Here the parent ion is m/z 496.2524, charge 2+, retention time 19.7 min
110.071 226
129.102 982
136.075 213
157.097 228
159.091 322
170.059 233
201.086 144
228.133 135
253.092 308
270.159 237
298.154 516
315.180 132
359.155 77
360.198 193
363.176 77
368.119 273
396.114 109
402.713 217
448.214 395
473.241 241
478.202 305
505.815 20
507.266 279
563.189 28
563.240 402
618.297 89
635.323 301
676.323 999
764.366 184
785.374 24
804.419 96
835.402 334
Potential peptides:
* GVAEQFGQR 99%
Mods: none
Calculated monoisotopic mass: 990.4883 Da
Precursor error: +2.0 ppm
Bonds covered: 5 of 8
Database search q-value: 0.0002
Protein's organism: Mycolicibacterium smegmatis
Stretches of unproven order: G1-V2, G7-R9
Fragment matches: a2 (129.10); b2 (157.10); b3 (228.13); y3 (360.20); y4 (507.27); y5-NH3 (618.30); y5 (635.32); y6 (764.37); y7 (835.40)
Another precursor seems to contribute: WKIDGSER/2 at m/z 495.75, with b2 (315.18); y4 (448.21); y5 (563.24); y6 (676.32); y7 (804.42)

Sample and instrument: The biological material was derived from Mycolicibacterium smegmatis. Conditions of this sample: material: cells; genotype: ApeB-FLAG; treatment: anhydrotetracycline induction; dose: 10 ng/mL anhydrotetracycline; time: stationary phase (24 h); medium: Middlebrook 7H9 with 0.2% glycerol and 0.05% Tween 80; extract: anti-FLAG immunoprecipitation eluate. Digest: trypsin. MS2 spectra: HCD, acquired on Orbitrap Fusion Lumos.